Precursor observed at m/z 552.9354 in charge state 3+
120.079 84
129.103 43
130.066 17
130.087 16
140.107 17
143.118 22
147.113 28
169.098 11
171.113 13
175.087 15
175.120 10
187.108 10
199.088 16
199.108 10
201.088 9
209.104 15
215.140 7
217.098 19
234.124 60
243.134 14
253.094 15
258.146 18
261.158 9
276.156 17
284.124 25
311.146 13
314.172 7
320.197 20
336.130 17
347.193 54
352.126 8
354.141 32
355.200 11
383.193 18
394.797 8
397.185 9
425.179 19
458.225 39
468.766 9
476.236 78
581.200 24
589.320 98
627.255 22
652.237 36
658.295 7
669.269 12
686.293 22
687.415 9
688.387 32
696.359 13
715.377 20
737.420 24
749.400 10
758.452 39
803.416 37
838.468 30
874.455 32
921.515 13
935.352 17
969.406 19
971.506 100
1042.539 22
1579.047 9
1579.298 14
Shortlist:
- NFTDHAPADVIEAEK (99%)
Mods: none | Chemical formula: C72H109N19O26 | Calculated mass: 1655.7791 Da | Mass error: +3.2 ppm | Explained intensity: 66% | Backbone bonds with an ion: 10 of 14 | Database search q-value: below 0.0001 | Measured neutral mass: 1655.784 Da
Ion assignments: y1 at 147.113 | y2 at 276.156 | y3 at 347.193 | y4 at 476.236 | y5 at 589.320 | y6 at 688.387 | y7 at 803.416 | y8 at 874.455 | y9 at 971.506 | y10 at 1042.539 | b6 at 686.293 | b9 at 969.406 | y1-H2O at 129.103 | y1-NH3 at 130.087 | y2-H2O at 258.146 | y4-H2O at 458.225 | b6-NH3 at 669.269 | a2 at 234.124 | a6 at 658.295 | internal AP at 169.098 | internal EA at 201.088 | internal HA at 209.104 | internal IE-CO at 215.140 | internal IE at 243.134 | internal DH at 253.094 | internal PAD at 284.124 | internal IEA at 314.172 | internal TDH-H2O at 336.130 | internal TDH at 354.141 | internal PADV at 383.193 | internal TDHA at 425.179 | F immonium at 120.079

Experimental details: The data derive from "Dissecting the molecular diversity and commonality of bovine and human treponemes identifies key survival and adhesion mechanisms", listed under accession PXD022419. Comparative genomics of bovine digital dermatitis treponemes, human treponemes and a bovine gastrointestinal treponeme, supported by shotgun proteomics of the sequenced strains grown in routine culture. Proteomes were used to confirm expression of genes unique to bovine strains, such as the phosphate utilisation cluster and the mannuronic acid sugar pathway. Sample conditions: organism: Treponema phagedenis; material: cell pellet. Enzyme used for proteolysis: trypsin. Spectrometer: Q Exactive.